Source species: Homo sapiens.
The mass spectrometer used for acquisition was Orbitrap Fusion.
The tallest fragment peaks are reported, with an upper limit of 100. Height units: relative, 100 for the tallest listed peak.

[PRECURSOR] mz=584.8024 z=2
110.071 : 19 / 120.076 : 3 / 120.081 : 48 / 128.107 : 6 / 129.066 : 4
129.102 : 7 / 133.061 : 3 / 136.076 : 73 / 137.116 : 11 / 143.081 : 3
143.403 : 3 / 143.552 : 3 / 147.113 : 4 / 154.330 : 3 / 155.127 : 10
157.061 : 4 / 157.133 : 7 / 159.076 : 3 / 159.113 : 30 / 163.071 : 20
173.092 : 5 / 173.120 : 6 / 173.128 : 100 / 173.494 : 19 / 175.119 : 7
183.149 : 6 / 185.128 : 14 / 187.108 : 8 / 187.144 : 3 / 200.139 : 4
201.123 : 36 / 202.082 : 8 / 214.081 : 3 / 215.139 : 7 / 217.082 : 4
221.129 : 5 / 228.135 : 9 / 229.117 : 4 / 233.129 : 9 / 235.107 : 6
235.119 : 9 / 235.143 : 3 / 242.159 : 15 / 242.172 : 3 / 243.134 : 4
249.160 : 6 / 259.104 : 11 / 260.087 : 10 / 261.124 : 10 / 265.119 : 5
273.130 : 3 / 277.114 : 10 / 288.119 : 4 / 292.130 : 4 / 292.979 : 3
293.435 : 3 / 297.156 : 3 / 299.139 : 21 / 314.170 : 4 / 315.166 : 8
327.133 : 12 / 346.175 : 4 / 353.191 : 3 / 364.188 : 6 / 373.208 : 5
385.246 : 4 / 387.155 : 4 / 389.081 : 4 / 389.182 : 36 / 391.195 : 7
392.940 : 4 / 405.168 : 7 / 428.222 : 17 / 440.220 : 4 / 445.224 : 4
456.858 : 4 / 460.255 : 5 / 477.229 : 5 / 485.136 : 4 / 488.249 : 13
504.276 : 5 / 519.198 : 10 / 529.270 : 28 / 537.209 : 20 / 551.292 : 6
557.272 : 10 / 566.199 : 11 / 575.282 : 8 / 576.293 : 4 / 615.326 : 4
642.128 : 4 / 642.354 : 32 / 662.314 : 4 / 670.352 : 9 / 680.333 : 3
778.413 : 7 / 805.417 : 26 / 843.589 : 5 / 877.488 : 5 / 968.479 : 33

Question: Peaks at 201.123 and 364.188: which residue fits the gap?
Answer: The interval measures 163.065 and matches tyrosine (Y), residue mass 163.063.

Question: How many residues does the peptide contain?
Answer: 10 amino acid residues.

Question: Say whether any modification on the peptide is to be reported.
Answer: The answer is yes: a heavy SILAC label on K10.

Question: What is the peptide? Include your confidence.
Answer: SIYYITGESK[Label:13C(6)15N(2)] - very high

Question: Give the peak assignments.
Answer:
136.076  Y immonium
137.116  y_1-H2O
155.127  y_1
173.128  a_2
201.123  b_2
242.159  y_2
288.119  int. TGE
346.175  b_3-H2O
353.191  y_3-H2O
364.188  b_3
428.222  y_4
440.220  int. IYY
529.270  y_5
576.293  precursor-NH3++
642.354  y_6
805.417  y_7
968.479  y_8

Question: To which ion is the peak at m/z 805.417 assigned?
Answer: The ion observed at m/z 805.417 is y_7. It represents the last 7 residues (YITGESK), charge 1+.

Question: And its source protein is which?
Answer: Heat shock protein HSP 90-beta (HSP90AB1, P08238), residues 482 to 491 (not unique: other genes encoding it, 1).